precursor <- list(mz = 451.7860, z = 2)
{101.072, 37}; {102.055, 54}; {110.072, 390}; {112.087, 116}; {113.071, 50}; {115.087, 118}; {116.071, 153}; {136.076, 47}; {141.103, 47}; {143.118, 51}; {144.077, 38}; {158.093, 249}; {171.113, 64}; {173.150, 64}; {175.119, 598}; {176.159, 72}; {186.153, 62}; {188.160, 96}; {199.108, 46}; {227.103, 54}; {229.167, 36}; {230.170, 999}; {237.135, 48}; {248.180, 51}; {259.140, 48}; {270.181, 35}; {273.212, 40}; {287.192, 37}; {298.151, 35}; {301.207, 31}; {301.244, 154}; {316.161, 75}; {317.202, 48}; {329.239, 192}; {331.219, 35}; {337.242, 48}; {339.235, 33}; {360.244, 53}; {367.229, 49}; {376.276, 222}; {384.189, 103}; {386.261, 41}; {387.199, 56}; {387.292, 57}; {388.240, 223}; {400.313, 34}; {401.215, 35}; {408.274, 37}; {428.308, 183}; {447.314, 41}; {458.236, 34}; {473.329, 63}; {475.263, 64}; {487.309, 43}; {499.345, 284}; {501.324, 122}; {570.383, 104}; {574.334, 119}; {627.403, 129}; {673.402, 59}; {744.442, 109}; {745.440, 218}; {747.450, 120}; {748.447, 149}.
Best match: (tmt)-VVAAGTR 0.99
Modified residues: a TMT 6/10/11-plex tag on the N-terminus; Elemental formula: C36[13C]4H72N11[15N]O11; Theoretical neutral mass: 901.5548 Da; Precursor mass error: +2.9 ppm; Explained intensity: 48%; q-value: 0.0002; Protein match: Inositol monophosphatase 2 (Impa2, Q91UZ5); Species: Mus musculus
Marked peaks: [(112.087, "Imm-R-NH3"), (158.093, "y(1)-NH3"), (175.119, "y(1)"), (230.170, "cleaved tag"), (259.140, "y(2)-NH3"), (301.244, "a(1)"), (316.161, "y(3)-NH3"), (329.239, "b(1)"), (387.199, "y(4)-NH3"), (400.313, "a(2)"), (428.308, "b(2)"), (458.236, "y(5)-NH3"), (475.263, "y(5)"), (499.345, "b(3)"), (570.383, "b(4)"), (574.334, "y(6)"), (627.403, "b(5)")]

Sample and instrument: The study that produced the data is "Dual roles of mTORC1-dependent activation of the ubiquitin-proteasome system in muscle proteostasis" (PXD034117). This sample is of Mus musculus origin. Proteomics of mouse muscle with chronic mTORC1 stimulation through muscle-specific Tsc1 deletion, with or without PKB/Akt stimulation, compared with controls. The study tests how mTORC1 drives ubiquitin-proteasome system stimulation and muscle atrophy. Experimental condition: material: skeletal muscle. Proteins were cut into peptides with trypsin. The spectra were recorded on Q Exactive HF.